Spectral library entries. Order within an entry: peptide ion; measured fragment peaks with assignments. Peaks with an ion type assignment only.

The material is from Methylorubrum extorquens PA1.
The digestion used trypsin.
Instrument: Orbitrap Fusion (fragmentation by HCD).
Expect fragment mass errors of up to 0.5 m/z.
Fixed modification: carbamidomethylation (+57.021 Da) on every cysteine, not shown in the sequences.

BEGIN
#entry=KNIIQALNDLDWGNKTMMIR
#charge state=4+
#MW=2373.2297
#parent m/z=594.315
m/z (Th)	relative abundance [%]	Annotation
157.1	10	y1-18
175.2	17	y1
299.3	30	b5^2
334.9	12	b6^2
338.3	11	b3-18
356.2	24	b3
419.4	8	y3
469.4	24	b4
470.4	9	b4 iso1
550.5	11	y4
569.1	72	y9^2
579.4	8	b5-18
597.4	45	b5
626.7	20	y10^2
651.6	21	y5 or b6-17
668.6	76	b6
669.5	20	b6 iso1
683.0	49	y11^2
741.6	10	b13^2
781.8	24	b7
797.6	100	y13^2
950.6	16	y8
951.6	11	y8 iso1
1136.8	12	y9
1251.7	9	y10
END
Conf.: 99%